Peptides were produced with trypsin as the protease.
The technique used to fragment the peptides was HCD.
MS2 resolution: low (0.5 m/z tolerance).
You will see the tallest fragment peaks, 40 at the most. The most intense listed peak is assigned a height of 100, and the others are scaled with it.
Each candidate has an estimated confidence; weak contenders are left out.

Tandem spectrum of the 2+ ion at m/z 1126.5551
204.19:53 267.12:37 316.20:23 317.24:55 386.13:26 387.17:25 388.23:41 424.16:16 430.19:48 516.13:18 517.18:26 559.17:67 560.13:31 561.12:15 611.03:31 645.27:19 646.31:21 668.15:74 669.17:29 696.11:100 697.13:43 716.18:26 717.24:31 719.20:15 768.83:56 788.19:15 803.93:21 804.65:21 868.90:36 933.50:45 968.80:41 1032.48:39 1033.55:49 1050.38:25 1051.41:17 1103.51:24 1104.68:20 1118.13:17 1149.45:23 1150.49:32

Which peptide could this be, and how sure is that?
YEHEHPSGIVAPFAAEEALGK (very strong)

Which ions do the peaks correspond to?
204.19 [y2]; 317.24 [y3]; 388.23 [y4]; 430.19 [b3]; 517.18 [y5]; 559.17 [b4]; 560.13 [b4 isotope]; 611.03 [b11^2+]; 646.31 [y6]; 696.11 [b5]; 697.13 [b5 isotope]; 717.24 [y7]; 788.19 [y8]; 803.93 [b15^2+]; 1032.48 [y10]; 1050.38 [b9]; 1051.41 [b9 isotope]; 1103.51 [y11]; 1104.68 [y11 isotope]; 1149.45 [b10]